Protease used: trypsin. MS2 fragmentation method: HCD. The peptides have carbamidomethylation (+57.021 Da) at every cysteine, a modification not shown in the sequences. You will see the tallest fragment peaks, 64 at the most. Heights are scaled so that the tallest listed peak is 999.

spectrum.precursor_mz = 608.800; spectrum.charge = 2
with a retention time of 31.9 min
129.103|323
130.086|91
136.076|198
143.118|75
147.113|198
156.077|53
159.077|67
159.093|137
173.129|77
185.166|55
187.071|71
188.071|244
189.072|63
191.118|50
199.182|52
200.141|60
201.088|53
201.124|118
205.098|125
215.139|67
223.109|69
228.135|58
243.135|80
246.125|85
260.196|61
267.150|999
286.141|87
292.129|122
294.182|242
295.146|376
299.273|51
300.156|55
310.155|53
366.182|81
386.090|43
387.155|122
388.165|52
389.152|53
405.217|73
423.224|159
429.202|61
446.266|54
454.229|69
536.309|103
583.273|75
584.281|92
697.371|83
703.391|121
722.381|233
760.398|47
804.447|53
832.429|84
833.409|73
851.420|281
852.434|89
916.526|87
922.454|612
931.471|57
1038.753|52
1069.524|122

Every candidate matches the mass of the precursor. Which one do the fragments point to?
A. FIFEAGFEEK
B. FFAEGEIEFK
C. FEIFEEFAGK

B, peptide FFAEGEIEFK. The b and y ion matches total 2 for A, 10 for B and 2 for C.

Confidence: 99%
Annotation:
y_1: 147.113
y_2: 294.182
y_3: 423.224
y_4: 536.309
y_6: 722.381
y_7: 851.420
y_8: 922.454
y_9: 1069.524
b_2: 295.146
b_3: 366.182
y_1-H2O: 129.103
y_1-NH3: 130.086
y_3-H2O: 405.217
y_7-H2O: 833.409
a_2: 267.150
internal EG-CO: 159.077
internal EG: 187.071
internal AE: 201.088
internal EI-CO: 215.139
internal EI: 243.135
internal GEI: 300.156
internal AEGE: 387.155
internal EGEI: 429.202